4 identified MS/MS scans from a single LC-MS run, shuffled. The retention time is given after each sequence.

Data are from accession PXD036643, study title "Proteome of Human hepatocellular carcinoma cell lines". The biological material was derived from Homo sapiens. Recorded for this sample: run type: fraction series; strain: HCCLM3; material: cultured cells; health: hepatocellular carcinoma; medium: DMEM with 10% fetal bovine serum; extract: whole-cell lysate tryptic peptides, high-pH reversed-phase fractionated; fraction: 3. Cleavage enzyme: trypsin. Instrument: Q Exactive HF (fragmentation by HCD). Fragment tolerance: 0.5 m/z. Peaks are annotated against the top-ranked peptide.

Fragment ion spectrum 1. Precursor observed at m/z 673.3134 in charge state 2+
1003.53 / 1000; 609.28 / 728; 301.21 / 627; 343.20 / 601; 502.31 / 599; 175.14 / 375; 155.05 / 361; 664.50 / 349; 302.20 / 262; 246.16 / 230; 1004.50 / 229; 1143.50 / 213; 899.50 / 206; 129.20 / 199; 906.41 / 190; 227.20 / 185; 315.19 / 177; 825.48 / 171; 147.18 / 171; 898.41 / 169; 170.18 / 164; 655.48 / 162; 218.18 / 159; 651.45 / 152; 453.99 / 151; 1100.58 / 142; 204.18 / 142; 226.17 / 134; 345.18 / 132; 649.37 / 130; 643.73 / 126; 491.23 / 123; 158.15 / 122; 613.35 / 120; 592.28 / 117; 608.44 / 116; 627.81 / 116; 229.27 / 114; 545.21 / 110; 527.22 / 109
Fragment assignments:
- 175.14: y1
- 246.16: y2
- 592.28: y6
- 649.37: y7
- 906.41: y9
- 453.99: y9++
- 1003.53: y10
- 502.31: y10++
- 343.20: b3
- 825.48: b8
- 1100.58: b11
- 158.15: y1-NH3
- 898.41: a9
- 1143.50: a12
- 315.19: a3 or y3-H2O
- 664.50: prec-H2O++
- 1004.50: y10 13C
Proposed peptide: [Acetyl]-GSRPPC[Carbamidomethyl]GATSSAR, 0.99
RT (min): 14.4

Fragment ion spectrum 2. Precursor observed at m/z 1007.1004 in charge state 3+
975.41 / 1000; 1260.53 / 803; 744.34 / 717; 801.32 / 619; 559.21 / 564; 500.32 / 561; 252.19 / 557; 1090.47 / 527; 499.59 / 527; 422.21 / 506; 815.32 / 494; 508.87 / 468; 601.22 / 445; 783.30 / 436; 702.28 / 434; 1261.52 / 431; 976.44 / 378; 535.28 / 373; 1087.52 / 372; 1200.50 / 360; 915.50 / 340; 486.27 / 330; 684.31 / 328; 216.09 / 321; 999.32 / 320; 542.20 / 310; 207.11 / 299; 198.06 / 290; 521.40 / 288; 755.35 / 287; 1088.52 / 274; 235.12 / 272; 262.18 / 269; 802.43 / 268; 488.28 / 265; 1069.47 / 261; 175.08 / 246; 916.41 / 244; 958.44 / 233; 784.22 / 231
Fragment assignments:
- 175.08: y1
- 262.18: y2
- 422.21: y3
- 559.21: y4
- 744.34: y6
- 815.32: y7
- 975.41: y8
- 488.28: y8++
- 1090.47: y9
- 1260.53: y11
- 252.19: b2
- 486.27: b4
- 601.22: b5
- 702.28: b6
- 801.32: b7
- 915.50: b8
- 508.87: b9++
- 1087.52: b10
- 1200.50: b11
- 235.12: b2-NH3
- 684.31: b6-H2O
- 1069.47: b10-H2O
- 802.43: b7 13C
- 916.41: b8 13C
- 976.44: y8 13C
- 1088.52: b10 13C
- 1261.52: y11 13C
Proposed peptide: HNSFDTVNTALVEDSEGLDC[Carbamidomethyl]AGQHC[Carbamidomethyl]SR, 0.99
RT (min): 52.3

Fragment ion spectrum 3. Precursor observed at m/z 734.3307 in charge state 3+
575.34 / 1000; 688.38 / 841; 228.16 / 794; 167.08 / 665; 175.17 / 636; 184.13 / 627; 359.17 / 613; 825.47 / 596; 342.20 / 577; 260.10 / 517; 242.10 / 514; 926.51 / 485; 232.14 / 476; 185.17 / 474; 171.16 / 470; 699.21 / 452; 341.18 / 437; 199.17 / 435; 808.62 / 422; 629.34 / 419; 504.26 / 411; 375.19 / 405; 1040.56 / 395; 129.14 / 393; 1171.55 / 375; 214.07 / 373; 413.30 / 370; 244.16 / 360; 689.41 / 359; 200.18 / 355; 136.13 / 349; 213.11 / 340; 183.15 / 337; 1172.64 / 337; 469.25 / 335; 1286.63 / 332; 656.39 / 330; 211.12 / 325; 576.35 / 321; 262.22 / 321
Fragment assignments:
- 175.17: y1
- 262.22: y2
- 375.19: y3
- 504.26: y4
- 575.34: y5
- 688.38: y6
- 825.47: y7
- 413.30: y7++
- 926.51: y8
- 1040.56: y9
- 1171.55: y10
- 1286.63: y11
- 629.34: b11-H2O++
- 576.35: y5 13C
- 689.41: y6 13C
- 1172.64: y10 13C
Proposed peptide: [Gln->pyro-Glu]-QM[Oxidation]VQVSDQDMNTHLAEISR, 0.90
RT (min): 47.7

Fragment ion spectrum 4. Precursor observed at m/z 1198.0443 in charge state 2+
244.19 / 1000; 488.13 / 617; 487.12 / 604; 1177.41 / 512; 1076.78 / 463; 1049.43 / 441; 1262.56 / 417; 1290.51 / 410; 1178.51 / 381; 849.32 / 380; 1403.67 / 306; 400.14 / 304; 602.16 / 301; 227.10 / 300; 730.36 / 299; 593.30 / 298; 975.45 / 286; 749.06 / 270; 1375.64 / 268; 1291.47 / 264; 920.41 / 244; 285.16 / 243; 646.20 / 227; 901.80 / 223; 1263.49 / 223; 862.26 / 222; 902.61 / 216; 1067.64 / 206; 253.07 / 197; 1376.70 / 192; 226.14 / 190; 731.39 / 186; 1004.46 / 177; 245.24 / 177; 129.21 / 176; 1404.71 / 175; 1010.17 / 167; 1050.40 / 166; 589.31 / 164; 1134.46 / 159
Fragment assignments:
- 593.30: y5
- 730.36: y6
- 488.13: b4
- 849.32: b7
- 920.41: b8
- 1049.43: b9
- 1177.41: b10
- 589.31: b10++
- 1290.51: b11
- 1403.67: b12
- 129.21: y1-H2O
- 602.16: b5-NH3
- 1375.64: a12
- 226.14: b2-H2O or y2-H2O
- 227.10: b2-NH3 or y2-NH3
- 244.19: y2 or b2
- 975.45: y8-NH3 or b16++
- 1067.64: y18-H2O++ or b18-H2O++
- 1076.78: y18++ or b18++
- 1050.40: b9 13C
- 1178.51: b10 13C
- 1291.47: b11 13C
- 1404.71: b12 13C
Proposed peptide: SREDMTEAEQIIFDHFSDPK, 0.99
RT (min): 69.8